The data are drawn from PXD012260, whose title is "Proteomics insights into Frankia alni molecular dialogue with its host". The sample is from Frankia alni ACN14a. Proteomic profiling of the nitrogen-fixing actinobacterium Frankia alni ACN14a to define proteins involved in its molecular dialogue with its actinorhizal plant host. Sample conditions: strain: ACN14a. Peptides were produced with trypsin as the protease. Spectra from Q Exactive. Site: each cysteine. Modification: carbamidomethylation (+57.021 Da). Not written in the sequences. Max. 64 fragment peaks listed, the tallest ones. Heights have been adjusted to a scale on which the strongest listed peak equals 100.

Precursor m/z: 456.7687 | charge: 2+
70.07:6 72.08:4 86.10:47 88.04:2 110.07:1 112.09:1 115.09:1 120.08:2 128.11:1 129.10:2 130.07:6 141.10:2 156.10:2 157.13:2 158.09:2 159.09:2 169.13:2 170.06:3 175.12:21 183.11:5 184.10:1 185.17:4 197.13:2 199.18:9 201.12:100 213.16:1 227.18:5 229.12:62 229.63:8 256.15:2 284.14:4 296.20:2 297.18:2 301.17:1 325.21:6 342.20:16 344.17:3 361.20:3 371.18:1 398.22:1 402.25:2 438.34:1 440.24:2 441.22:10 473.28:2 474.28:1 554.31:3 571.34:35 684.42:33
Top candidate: DLLLPWR
ID confidence: 0.98
Other possibilities: none close
Molecular formula: C44H69N11O10; Theoretical neutral mass: 911.5229 Da; Mass error: -0.0 ppm; Cleavages seen: 4 of 6; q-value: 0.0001; Measured neutral mass: 911.523 Da; Order not fixed by the main ion series: D1-L2, L4-P5
Assigned peaks:
70.07: immonium P
86.10: immonium L/I
88.04: a1
112.09: immonium R-NH3
158.09: y1-NH3
159.09: immonium W
175.12: y1
199.18: internal-LL-CO
201.12: a2
227.18: internal-LL
229.12: b2
256.15: internal-PW-CO
284.14: internal-PW
342.20: b3
344.17: y2-NH3
361.20: y2
440.24: y3-H2O
441.22: y3-NH3
554.31: y4-NH3
571.34: y4
684.42: y5